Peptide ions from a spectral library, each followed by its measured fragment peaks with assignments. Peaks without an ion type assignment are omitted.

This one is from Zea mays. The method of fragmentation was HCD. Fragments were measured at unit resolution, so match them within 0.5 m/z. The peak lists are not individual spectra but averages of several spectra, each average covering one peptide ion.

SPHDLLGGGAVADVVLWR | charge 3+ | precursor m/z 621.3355
159.09; 15 <imm. W>
175.16; 25 <y1>
185.17; 7 <b2>
344.26; 12 <y2-NH3>
361.28; 18 <y2>
389.32; 6 <b8++>
417.82; 8 <b9++>
453.30; 14 <b10++>
457.33; 7 <y3-NH3>
474.38; 31 <y3>
475.39; 6 <y3 isotope>
479.40; 8 <y8++>
550.34; 10 <b5>
573.46; 55 <y4>
574.42; 10 <y4 isotope>
596.01; 8 <b13++>
635.43; 12 <a6>
663.43; 11 <b6>
672.54; 53 <y5>
673.39; 20 <y5 isotope>
720.56; 7 <b7>
777.50; 6 <b8>
787.58; 71 <y6>
788.60; 21 <y6 isotope>
834.53; 33 <b9>
835.59; 10 <b9 isotope>
858.62; 100 <y7>
859.63; 28 <y7 isotope>
887.58; 11 <b10-H2O>
905.51; 72 <b10>
906.54; 21 <b10 isotope>
957.67; 18 <y8>
958.65; 7 <y8 isotope>
1004.60; 10 <b11>
1190.72; 8 <b13>
Conf.: 99%

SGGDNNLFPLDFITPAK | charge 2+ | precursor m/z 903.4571
147.19; 11 <y1>
202.18; 6 <b3>
218.20; 9 <y2>
299.18; 5 <b4-H2O>
315.28; 44 <y3>
317.14; 10 <b4>
398.30; 6 <y4-H2O>
413.28; 6 <b5-H2O>
414.26; 9 <b5-NH3>
416.33; 36 <y4>
417.32; 8 <y4 isotope>
431.27; 7 <b5>
527.33; 6 <b6-H2O>
528.24; 39 <b6-NH3>
545.32; 8 <b6>
630.38; 8 <a7>
640.34; 8 <b7-H2O>
641.35; 22 <b7-NH3>
642.41; 6 <b7-NH3 isotope>
658.40; 12 <b7>
676.48; 15 <y6>
677.45; 8 <y6 isotope>
788.45; 8 <b8-NH3>
791.55; 8 <y7>
983.58; 6 <y9-H2O>
1001.69; 100 <y9>
1002.65; 55 <y9 isotope>
1148.73; 58 <y10>
1149.73; 33 <y10 isotope>
1261.82; 11 <y11>
1262.82; 6 <y11 isotope>
1375.89; 6 <y12>
Conf.: 99%